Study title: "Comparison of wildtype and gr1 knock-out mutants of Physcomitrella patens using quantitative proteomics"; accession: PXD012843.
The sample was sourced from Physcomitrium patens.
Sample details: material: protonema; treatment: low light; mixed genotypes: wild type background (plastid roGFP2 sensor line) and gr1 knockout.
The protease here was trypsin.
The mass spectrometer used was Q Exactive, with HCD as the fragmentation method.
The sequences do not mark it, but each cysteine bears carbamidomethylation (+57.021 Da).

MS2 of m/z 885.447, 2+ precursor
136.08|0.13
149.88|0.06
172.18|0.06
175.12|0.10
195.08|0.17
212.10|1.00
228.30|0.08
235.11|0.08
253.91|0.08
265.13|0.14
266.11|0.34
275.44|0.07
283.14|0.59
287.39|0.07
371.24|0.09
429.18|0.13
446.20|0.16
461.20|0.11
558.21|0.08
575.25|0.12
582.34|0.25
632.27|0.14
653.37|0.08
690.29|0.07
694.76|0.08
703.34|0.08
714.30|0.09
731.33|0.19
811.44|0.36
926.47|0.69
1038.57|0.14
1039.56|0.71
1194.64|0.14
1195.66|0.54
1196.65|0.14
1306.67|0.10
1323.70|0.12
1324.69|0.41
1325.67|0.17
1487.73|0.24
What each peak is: b(2) = 212.10, y(10) = 1039.56, y(9) = 926.47, b(3) = 283.14, y(12) = 1195.66, y(13) = 1324.69, y(8) = 811.44, b(3)-NH3 = 266.11, y(5) = 582.34, y(14) = 1487.73, b(7) = 731.33, b(2)-NH3 = 195.08, b(4) = 446.20, b(3)-H2O = 265.13, b(6) = 632.27, Imm-Y = 136.08, b(4)-NH3 = 429.18, b(5) = 575.25, int. PAYE = 461.20, y(13)-H2O = 1306.67, y(1) = 175.12, y(3) = 371.24, b(7)-NH3 = 714.30, b(5)-NH3 = 558.21, y(6) = 653.37, int. AY = 235.11, a(7) = 703.34
First choice: NPAYEGVIN(+0.98)GTAPNPVR
Confidence: near certain
Mods: deamidation on N9; Elemental formula: C77H120N22O26; Backbone bonds with an ion: 12 of 16; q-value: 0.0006; Precursor neutral mass: 1768.879 Da; Residues whose order the peaks leave open: N1-P2, G10-T11, P13-N14, P15-V16